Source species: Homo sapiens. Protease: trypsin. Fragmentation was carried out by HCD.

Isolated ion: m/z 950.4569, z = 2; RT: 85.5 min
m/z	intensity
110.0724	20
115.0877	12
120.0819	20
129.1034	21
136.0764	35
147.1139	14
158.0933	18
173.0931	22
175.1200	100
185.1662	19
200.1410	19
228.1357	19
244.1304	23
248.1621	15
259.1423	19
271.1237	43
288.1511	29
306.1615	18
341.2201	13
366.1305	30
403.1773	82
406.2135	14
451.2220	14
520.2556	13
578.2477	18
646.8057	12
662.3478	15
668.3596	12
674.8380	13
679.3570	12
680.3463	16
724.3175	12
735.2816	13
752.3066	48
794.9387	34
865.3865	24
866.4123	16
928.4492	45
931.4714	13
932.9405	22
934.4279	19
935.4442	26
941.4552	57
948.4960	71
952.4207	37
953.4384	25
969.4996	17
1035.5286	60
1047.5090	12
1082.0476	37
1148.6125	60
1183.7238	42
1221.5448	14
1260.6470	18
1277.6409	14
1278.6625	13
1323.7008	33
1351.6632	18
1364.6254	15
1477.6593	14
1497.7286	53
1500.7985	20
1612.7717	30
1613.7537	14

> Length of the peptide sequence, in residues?
17 residues long.

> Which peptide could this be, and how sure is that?
MRN[+0.9840]GYELSPTAAANFTR
Confidence: 99%
Could also be: n/a

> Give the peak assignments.
- 120.0819: imm. F
- 136.0764: imm. Y
- 158.0933: y(1)-NH3
- 173.0931: internal TA
- 175.1200: y(1)
- 244.1304: internal TAA
- 259.1423: y(2)-NH3
- 271.1237: b(2)-NH3
- 288.1511: b(2)
- 403.1773: b(3)
- 406.2135: y(3)-NH3
- 520.2556: y(4)-NH3
- 646.8057: b(12) 2+
- 679.3570: y(6)
- 735.2816: b(6)-NH3
- 752.3066: b(6)
- 865.3865: b(7)
- 931.4714: y(9)-NH3
- 941.4552: parent-H2O 2+
- 948.4960: y(9)
- 952.4207: b(8)
- 1035.5286: y(10)
- 1148.6125: y(11)
- 1277.6409: y(12)
- 1497.7286: y(14)
- 1612.7717: y(15)